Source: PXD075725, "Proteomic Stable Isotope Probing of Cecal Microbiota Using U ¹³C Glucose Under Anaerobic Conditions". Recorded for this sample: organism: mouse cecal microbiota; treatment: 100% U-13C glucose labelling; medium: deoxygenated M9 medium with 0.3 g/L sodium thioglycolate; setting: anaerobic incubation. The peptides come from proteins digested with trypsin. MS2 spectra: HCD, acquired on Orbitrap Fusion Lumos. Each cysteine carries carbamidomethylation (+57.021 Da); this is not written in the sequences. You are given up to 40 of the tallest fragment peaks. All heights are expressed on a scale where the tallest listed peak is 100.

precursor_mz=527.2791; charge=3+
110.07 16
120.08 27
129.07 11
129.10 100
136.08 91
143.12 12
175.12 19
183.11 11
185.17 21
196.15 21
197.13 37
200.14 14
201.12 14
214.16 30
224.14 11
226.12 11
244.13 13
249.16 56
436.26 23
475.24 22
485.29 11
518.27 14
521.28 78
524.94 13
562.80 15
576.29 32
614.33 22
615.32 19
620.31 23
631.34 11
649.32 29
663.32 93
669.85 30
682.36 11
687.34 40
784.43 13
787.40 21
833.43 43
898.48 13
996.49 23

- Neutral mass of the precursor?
  Applying (m/z − 1.00728) × 3 yields 1578.815 Da.

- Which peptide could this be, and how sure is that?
  1) QIVDKYGISTNWR - 99%

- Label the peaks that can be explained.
  136.08: imm Y, 175.12: y1, 183.11: int IS-H2O, 201.12: int IS, 214.16: a2, 224.14: b2-H2O, 244.13: int DK, 475.24: y3, 521.28: p-H2O(3+), 562.80: y9(2+), 576.29: y4, 620.31: y10(2+), 663.32: y5, 669.85: y11(2+), 787.40: b7-NH3, 833.43: y7, 996.49: y8

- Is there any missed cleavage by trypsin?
  The sequence shows 1: after K5.

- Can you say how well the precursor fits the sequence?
  m/z (calc) = 527.2791; error = 0.0 ppm.

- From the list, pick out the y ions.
  y1, y3, y4, y5, y7, y8, y9, y10 and y11.